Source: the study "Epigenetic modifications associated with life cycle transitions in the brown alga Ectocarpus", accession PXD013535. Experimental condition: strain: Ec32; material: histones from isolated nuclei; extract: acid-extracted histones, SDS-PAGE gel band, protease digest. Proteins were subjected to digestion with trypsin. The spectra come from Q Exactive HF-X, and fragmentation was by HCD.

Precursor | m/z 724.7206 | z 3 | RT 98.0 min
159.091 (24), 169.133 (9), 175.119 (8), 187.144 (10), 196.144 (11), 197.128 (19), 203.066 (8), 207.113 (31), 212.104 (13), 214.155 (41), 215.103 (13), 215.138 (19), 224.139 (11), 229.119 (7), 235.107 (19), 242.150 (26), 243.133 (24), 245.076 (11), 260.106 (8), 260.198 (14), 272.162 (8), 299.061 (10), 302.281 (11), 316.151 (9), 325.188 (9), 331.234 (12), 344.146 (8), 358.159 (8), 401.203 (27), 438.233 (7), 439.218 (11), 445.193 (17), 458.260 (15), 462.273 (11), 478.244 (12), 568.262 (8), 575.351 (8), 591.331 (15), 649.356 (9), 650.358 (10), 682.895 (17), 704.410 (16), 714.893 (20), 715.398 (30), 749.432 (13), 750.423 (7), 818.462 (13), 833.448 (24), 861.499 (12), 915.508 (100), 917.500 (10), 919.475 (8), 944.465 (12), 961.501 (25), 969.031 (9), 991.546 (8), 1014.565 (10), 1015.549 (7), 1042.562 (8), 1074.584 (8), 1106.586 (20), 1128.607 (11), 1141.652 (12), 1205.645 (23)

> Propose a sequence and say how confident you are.
LESAAATTLWNVPNILTMAR
Est. probability: 99%

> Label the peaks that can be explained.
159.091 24 immonium W
169.133 9 none
175.119 8 y1
187.144 10 none
196.144 11 none
197.128 19 none
203.066 8 none
207.113 31 none
212.104 13 none
214.155 41 none
215.103 13 none
215.138 19 a2
224.139 11 none
229.119 7 none
235.107 19 none
242.150 26 none
243.133 24 b2
245.076 11 none
260.106 8 none
260.198 14 none
272.162 8 none
299.061 10 none
302.281 11 none
316.151 9 none
325.188 9 internal PNI
331.234 12 none
344.146 8 none
358.159 8 none
401.203 27 b4
438.233 7 none
439.218 11 none
445.193 17 none
458.260 15 y8++
462.273 11 none
478.244 12 y4
568.262 8 none
575.351 8 none
591.331 15 y5
649.356 9 none
650.358 10 none
682.895 17 none
704.410 16 y6
714.893 20 none
715.398 30 none
749.432 13 none
750.423 7 none
818.462 13 y7
833.448 24 none
861.499 12 none
915.508 100 y8
917.500 10 none
919.475 8 none
944.465 12 none
961.501 25 none
969.031 9 none
991.546 8 none
1014.565 10 y9
1015.549 7 none
1042.562 8 none
1074.584 8 none
1106.586 20 none
1128.607 11 y10
1141.652 12 none
1205.645 23 none
Likely also present: SDLEMQYETLQEELMALK (3+, m/z 724.35): 203.066 b2 | 260.198 y2 | 316.151 b3 | 331.234 y3 | 445.193 b4 | 462.273 y4 | 833.448 y7 | 961.501 y8 | 1074.584 y9